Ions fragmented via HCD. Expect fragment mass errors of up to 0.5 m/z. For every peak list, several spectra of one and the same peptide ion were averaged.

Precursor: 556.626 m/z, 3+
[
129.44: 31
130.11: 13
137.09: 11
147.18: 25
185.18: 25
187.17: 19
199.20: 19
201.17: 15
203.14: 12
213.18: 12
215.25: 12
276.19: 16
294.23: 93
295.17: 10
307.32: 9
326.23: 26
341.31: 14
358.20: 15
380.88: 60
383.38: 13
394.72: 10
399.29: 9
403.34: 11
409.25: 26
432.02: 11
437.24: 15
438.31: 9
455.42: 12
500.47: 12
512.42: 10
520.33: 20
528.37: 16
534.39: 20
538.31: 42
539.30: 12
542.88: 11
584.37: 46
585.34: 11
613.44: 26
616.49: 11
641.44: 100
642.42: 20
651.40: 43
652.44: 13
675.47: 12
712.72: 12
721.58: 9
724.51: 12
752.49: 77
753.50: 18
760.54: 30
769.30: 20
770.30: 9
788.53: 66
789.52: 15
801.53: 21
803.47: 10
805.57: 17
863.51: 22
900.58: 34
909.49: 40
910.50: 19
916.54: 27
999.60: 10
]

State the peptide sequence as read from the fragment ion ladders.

The neutral mass calculated from the precursor m/z 556.626 and charge 3+ is 1666.856 Da.

y ions in order from the C-terminus, measured from water plus a proton (19.018):
y1 147.18: +128.16 = K/Q
y2 294.23: +147.05 = F
y3 409.25: +115.02 = D
y4 538.31: +129.06 = E
y5 651.40: +113.09 = L/I
y6 752.49: +101.09 = T
From the last y ion to the intact peptide (MH+): 915.37 = a gap, not read here

In the b series, reading runs from the N-terminus and begins at a proton (1.007):
b ion 383.38: +382.37 = a gap, not read here
b ion 512.42: +129.04 = E
b ion 641.44: +129.02 = E
b ion 788.53: +147.09 = F
b ion 916.54: +128.01 = K/Q

So far the sequence reads (382.37 Da)EEF(K/Q)TLEDF(K/Q), with masses in place of the unread parts. Mass does not tell L from I, so L stands for either.

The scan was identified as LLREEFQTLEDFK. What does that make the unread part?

The gap of 382.37 is LLR, calculated 382.269.
Whole peptide: calculated 1666.857 Da, measured 1666.856.

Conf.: 0.99
Fragment matches:
641.44 → b5+
294.23 → y2+
752.49 → y6+
788.53 → b6+
651.40 → y5+
538.31 → y4+
916.54 → b7+
326.23 → y5++
409.25 → y3+
613.44 → a5+
147.18 → y1+
863.51 → y7-NH3+
642.42 → b5+ iso1
520.33 → y4-H2O+
199.20 → a2+
753.50 → y6+ iso1
276.19 → y2-H2O+
789.52 → b6+ iso1
130.11 → y1-NH3+
383.38 → b3+
652.44 → y5+ iso1
539.30 → y4+ iso1
500.47 → b8-H2O++
512.42 → b4+
394.72 → b6++
999.60 → b8-H2O+
721.58 → y11++